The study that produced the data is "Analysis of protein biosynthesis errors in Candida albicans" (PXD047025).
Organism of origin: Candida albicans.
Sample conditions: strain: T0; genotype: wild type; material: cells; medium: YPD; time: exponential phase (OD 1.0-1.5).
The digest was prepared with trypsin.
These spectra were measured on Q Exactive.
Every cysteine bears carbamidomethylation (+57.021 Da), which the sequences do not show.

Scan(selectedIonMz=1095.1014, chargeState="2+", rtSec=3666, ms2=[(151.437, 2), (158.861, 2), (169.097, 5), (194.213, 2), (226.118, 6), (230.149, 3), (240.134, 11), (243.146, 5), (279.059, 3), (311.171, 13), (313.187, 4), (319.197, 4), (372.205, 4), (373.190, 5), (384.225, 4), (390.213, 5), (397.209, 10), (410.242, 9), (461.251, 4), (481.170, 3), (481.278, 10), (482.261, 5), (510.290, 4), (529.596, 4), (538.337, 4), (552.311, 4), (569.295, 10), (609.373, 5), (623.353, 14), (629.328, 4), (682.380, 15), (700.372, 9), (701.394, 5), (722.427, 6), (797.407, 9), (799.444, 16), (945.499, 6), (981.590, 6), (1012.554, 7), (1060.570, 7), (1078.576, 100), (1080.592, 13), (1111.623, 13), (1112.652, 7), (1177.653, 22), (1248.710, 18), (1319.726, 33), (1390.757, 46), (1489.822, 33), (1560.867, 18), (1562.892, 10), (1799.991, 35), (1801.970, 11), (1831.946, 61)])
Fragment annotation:
319.197 y3 +ATK
482.261 y4 +Y
569.295 y5 +S
682.380 y6 +L
797.407 y7 +D
1078.576 y10 +PAI
1177.653 y11 +V
1319.726 y13 +AA
1390.757 y14 +A
1489.822 y15 +V
1560.867 y16 +A
1799.991 y19 +PAA
390.213 b3 +FNK
700.372 b7
799.444 b8 +V
1012.554 b11 +AAA
1111.623 b12 +V
230.149 y2-H2O
1060.570 y10-H2O
372.205 b3-H2O
373.190 b3-NH3
169.097 internal PA
240.134 internal PAA
243.146 internal NK
311.171 internal PAAA
313.187 internal AAAV
397.209 internal PAID
410.242 internal PAAAV
481.278 internal PAAAVA
510.290 internal PAIDL
Ranking: {"FNKPAAAVAAAVPAIDLSYATK": "99%"}
PTMs: none; Calculated mass: 2188.1892 Da; Matched intensity: 70%; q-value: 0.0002; Order not shown by the fragments: F1-K3, P4-A6, P13-I15, A20-K22